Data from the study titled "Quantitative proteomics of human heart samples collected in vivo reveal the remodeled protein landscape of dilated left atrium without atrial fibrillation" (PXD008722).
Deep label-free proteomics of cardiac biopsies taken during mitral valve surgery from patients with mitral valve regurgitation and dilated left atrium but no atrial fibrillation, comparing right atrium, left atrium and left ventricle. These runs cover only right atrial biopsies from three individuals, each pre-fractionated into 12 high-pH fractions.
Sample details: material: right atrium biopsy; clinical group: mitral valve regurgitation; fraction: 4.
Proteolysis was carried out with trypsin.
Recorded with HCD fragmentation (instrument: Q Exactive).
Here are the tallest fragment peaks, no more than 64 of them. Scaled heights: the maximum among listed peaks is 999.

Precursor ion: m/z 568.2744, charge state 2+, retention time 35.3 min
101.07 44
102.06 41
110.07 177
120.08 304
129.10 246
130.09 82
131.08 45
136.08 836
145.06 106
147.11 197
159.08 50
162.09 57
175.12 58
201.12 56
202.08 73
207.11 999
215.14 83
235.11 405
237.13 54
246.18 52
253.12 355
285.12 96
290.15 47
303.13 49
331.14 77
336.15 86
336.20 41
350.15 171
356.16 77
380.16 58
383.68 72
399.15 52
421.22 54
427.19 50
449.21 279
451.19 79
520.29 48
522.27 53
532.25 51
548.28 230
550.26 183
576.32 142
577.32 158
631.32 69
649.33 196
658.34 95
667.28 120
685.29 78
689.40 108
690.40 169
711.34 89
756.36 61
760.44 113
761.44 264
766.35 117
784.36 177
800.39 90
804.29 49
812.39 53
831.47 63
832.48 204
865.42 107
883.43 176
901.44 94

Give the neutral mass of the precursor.
With 1.00728 as the proton mass, (m/z − 1.00728) × 2 = 1134.534 Da.

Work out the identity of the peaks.
110.07 immonium H | 120.08 immonium F | 136.08 immonium Y | 207.11 a2 | 235.11 b2 | 237.13 internal HV | 253.12 y2 | 336.15 b3 | 336.20 internal HVV | 350.15 internal PDH | 383.68 b7-H2O++ | 449.21 internal PDHV | 451.19 internal TPDH | 548.28 internal PDHVV | 667.28 b6-H2O | 685.29 b6 | 711.34 internal PDHVVY | 756.36 a7 | 766.35 b7-H2O | 784.36 b7 | 800.39 y7 | 865.42 b8-H2O | 883.43 b8 | 901.44 y8

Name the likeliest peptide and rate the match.
SFTPDHVVYA (prob. 98%)

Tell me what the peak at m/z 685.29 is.
m/z 685.29 corresponds to b6, i.e. the first 6 residues (SFTPDH), charge 1+.

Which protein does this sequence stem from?
Caveolae-associated protein 1 (CAVIN1, Q6NZI2), residues 300 to 309.

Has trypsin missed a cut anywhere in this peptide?
The peptide contains none.

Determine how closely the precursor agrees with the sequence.
The calculated m/z equals 568.2746; accordingly, the error equals -0.3 ppm.